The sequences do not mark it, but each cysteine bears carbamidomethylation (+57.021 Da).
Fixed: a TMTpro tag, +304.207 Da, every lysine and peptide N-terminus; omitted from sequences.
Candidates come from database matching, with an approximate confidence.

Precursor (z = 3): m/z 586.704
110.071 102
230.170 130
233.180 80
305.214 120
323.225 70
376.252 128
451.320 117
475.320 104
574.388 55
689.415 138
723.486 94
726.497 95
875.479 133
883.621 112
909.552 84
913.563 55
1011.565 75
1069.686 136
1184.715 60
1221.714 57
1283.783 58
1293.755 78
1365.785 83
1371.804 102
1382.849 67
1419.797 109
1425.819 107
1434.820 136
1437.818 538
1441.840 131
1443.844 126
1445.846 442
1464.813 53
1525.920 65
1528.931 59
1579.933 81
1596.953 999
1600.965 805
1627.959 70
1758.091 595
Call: AVVDADKK
Reliability: 0.99
Modifications: only the fixed ones | Molecular formula: C60[13C]21H139N13[15N]6O22 | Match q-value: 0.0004 | Source protein: Probable ATP-dependent RNA helicase DDX46 (Ddx46, Q62780) | Location: 273-280 | Measured neutral mass: 1757.090 Da | Order taken from the database: A5-D6
Explained peaks: 451.320 = y1 | 883.621 = y2 | 1069.686 = y4 | 1184.715 = y5 | 1283.783 = y6 | 1382.849 = y7 | 376.252 = b1 | 475.320 = b2 | 574.388 = b3 | 689.415 = b4 | 875.479 = b6 | 1758.091 = precursor | 305.214 = tag ion

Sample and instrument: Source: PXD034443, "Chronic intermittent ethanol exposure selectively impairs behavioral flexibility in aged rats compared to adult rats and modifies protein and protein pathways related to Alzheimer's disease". The biological source of the sample is Rattus norvegicus. Conditions of this sample: material: hippocampus; time: aged (70 weeks old at start); tmt mix: ethanol gavage and water gavage rats; fraction: 6. Digestion was done with trypsin. Spectrometer: Q Exactive HF.